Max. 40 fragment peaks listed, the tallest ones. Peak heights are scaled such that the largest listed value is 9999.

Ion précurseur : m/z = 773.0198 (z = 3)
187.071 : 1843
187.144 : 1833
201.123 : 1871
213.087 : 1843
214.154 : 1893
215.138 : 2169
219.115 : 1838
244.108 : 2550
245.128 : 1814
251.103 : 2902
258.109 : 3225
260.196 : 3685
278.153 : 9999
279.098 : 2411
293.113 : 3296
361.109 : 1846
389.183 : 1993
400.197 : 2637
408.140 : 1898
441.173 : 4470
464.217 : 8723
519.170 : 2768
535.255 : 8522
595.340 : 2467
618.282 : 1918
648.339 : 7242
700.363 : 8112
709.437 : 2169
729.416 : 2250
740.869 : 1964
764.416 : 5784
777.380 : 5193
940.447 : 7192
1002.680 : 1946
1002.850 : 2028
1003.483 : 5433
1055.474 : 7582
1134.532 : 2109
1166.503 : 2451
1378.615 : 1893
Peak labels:
ion	m/z
y2	278.153
y4	464.217
y5	535.255
y6	648.339
y7	777.380
y8	940.447
y9	1055.474
b9	1003.483
b10	1134.532
y3-H2O	389.183
y10-NH3	1166.503
GE internal	187.071
GW internal	244.108
DY-CO internal	251.103
AGE internal	258.109
DY internal	279.098
YE internal	293.113
DYE internal	408.140
What it could be:
1) IKGWTESSNMQDYELAGEMK, 90%
Molecular formula: C99H153N25O35S2
Calculated monoisotopic mass: 2316.0402 Da
Backbone bonds with an ion: 9 of 19
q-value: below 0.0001
Protein's organism: Chlorobaculum tepidum
Measured neutral mass: 2316.038 Da

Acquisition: The sample was obtained from Chlorobaculum tepidum TLS. Proteolytic enzyme: trypsin. Method used for fragmentation: HCD.